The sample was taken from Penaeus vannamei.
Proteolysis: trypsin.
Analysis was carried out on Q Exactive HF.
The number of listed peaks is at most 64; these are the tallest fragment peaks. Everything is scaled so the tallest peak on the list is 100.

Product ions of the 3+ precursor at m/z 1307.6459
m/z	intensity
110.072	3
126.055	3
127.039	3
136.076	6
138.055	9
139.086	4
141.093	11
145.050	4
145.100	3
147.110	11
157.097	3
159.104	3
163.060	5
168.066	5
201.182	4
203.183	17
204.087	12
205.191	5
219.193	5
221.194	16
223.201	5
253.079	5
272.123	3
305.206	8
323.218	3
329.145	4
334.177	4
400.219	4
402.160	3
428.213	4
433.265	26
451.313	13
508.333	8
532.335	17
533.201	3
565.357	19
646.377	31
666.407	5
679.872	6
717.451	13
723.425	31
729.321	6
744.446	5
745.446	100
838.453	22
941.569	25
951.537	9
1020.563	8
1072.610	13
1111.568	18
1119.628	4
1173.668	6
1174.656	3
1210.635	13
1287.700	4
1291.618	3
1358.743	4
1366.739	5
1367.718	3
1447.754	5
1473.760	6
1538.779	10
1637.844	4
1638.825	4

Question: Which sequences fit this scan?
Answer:
1) (+304.21)-QVNVPVM(+15.99)TNADC(+57.02)DSVYGIVGDGVVC(+57.02)IDGTGGK(+304.21) [0.99]

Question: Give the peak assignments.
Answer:
136.076 imm Y
157.097 int. VG
272.123 int. VGD
329.145 int. VGDG
334.177 int. YGI
402.160 int. TNAD
433.265 b1
451.313 y1
508.333 y2
532.335 b2
565.357 y3
646.377 b3
666.407 y4
717.451 a4
723.425 y5
745.446 b4
838.453 y6
941.569 b6
951.537 y7
1111.568 y8
1210.635 y9
1366.739 y11
1538.779 y13
1637.844 y14

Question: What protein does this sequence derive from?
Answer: Chymotrypsin BI (Q00871), residues 185 to 216.

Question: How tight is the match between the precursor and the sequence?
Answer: Calculated m/z 1307.6478 implies an error of -1.4 ppm.